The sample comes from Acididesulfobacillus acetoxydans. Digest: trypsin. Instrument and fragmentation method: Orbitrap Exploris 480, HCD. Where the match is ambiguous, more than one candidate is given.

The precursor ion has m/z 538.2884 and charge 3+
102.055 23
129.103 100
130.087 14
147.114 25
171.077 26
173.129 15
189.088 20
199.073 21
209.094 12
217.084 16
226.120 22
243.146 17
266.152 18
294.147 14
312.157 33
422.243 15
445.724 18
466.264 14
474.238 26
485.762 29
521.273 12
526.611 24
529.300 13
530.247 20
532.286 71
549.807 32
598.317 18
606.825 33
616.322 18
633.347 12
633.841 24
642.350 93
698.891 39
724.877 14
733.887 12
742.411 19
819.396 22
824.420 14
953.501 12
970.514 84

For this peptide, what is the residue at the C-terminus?
Lysine, K.

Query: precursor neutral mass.
The calculation (m/z − 1.00728) × 3 returns 1611.843 Da.

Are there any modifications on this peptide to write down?
Negative.

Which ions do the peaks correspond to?
102.06: a1, 129.10: y1-H2O, 130.09: y1-NH3, 147.11: y1, 189.09: a2, 199.07: b2-H2O, 217.08: b2, 243.15: internal-NK, 312.16: b3-H2O, 422.24: y3, 466.26: y12^3, 485.76: y8^2, 532.29: precursor-H2O^3, 549.81: y9^2, 598.32: y10-NH3^2, 606.83: y10^2, 616.32: y5, 633.35: y11-H2O^2, 633.84: y11-NH3^2, 642.35: y11^2, 698.89: y12^2, 724.88: b13-H2O^2, 733.89: b13^2, 742.41: y13^2, 953.50: y8-NH3, 970.51: y8

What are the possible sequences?
1. ESLANKPEKGHFQK (prob. 0.99)